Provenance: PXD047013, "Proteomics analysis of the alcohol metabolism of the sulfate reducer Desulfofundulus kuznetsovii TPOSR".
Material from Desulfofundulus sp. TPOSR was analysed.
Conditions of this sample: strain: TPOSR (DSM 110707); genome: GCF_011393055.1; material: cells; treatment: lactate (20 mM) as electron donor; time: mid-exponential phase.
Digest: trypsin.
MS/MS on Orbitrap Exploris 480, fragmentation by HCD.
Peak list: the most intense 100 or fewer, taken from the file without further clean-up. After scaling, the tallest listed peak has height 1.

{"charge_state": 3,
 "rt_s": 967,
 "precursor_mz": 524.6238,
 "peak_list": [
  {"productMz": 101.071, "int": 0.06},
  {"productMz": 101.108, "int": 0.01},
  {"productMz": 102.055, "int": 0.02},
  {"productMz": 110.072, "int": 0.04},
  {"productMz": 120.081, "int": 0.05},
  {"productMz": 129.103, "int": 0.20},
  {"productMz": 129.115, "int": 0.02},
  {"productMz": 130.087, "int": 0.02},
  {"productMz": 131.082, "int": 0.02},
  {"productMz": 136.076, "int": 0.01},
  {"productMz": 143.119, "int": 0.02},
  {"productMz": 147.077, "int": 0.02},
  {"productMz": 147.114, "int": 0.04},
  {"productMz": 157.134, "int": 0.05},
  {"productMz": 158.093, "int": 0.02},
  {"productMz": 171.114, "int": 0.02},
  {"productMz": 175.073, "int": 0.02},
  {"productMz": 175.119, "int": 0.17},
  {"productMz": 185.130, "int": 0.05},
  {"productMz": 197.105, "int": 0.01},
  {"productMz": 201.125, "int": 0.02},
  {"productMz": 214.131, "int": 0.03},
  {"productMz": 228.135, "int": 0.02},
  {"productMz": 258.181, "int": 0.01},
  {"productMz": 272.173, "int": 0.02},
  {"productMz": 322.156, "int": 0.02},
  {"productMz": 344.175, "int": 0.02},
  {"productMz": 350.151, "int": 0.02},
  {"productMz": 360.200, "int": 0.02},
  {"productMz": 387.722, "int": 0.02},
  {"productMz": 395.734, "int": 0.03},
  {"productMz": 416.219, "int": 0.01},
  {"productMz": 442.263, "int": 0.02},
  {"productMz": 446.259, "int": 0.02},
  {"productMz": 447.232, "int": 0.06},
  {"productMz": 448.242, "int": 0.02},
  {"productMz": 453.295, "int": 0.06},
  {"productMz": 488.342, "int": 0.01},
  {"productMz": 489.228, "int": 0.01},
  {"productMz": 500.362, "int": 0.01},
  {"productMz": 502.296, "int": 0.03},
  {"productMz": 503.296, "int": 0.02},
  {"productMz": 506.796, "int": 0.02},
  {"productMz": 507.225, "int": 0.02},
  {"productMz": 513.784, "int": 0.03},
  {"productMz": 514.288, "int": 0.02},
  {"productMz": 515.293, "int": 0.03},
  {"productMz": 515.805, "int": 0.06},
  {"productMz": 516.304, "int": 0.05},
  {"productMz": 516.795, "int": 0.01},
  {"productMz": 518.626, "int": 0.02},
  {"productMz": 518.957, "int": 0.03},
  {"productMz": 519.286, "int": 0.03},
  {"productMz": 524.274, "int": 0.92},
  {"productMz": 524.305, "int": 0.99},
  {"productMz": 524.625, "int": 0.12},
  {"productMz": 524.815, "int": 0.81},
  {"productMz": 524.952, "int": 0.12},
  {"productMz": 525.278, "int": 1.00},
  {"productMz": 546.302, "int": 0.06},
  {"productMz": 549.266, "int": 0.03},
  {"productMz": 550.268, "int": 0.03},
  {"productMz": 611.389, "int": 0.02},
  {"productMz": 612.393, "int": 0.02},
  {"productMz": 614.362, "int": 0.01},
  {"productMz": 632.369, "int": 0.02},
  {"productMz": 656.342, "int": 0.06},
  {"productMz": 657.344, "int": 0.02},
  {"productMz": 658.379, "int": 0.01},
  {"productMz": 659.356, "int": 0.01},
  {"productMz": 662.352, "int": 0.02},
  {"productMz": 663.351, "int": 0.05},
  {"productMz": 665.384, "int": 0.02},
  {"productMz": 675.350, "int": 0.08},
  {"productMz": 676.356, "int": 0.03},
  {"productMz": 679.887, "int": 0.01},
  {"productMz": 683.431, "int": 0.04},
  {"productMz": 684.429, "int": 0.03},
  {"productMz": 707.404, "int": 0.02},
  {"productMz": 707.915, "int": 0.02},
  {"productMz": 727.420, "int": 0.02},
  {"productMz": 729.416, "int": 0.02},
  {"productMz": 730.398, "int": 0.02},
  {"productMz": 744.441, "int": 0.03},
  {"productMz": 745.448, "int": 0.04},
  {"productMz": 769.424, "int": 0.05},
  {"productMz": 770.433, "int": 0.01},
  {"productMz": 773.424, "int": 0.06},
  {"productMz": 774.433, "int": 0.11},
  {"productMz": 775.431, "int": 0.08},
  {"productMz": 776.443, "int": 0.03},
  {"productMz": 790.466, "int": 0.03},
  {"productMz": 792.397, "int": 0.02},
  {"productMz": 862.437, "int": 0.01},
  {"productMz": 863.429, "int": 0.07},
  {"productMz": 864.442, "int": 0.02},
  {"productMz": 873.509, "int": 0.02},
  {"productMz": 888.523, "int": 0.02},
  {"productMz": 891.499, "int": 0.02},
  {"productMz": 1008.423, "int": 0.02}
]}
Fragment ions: 175.12 = y(1)+ +R, 360.20 = y(3)+ +GQ, 447.23 = y(4)+ +S, 546.30 = y(5)+ +V, 675.35 = y(6)+ +E, 656.34 = b(5)+, 769.42 = b(6)+ +L, 513.78 = b(8)++ +KE, 158.09 = y(1)-NH3+, 102.06 = a(1)+, 524.63 = parent+++, 101.07 = immonium Q, 101.11 = immonium K, 129.12 = immonium R, 514.29 = b(8)++ iso1, 657.34 = b(5)+ iso1, 676.36 = y(6)+ iso1, 770.43 = b(6)+ iso1
Sequences that fit:
1. ELRQELKEVSGQR (confidence 99%)
Mods: none
Chemical formula: C65H114N22O23
Theoretical neutral mass: 1570.8427 Da
Precursor error: +4.4 ppm
Backbone bonds with an ion: 7 of 12
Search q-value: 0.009
From protein: DNA-directed RNA polymerase subunit beta' (rpoC, A0A1M6LZ86)
Order taken from the database: E1-E5, G11-Q12